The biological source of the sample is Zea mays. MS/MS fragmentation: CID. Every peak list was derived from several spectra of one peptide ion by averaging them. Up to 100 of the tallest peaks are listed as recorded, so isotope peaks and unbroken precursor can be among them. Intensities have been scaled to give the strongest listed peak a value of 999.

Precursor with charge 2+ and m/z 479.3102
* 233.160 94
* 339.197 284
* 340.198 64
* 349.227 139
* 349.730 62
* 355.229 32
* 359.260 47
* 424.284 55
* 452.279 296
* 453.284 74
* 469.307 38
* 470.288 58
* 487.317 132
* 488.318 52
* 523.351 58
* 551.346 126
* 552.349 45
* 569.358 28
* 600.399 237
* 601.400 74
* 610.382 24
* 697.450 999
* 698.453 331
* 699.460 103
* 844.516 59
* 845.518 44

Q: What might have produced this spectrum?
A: LFPLQLVK (high, 99%)

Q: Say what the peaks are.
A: a2 = 233.160, int. PLQ = 339.197, int. PLQ isotope = 340.198, y6++ = 349.227, y6++ isotope = 349.730, int. LQL = 355.229, y3 = 359.260, int. PLQL = 452.279, int. PLQL isotope = 453.284, y4-H2O = 469.307, y4 = 487.317, y4 isotope = 488.318, int. PLQLV = 551.346, int. PLQLV isotope = 552.349, y5 = 600.399, y5 isotope = 601.400, y6 = 697.450, y6 isotope = 698.453, y6 2nd isotope = 699.460, y7 = 844.516, y7 isotope = 845.518

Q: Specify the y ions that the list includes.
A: y3, y4, y5, y6 and y7.

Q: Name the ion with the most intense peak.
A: Peak at m/z 697.450, assigned y6: the last 6 residues (PLQLVK), charge 1+.

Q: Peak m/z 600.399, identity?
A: The identity of the m/z 600.399 peak is y5: the last 5 residues (LQLVK), charge 1+.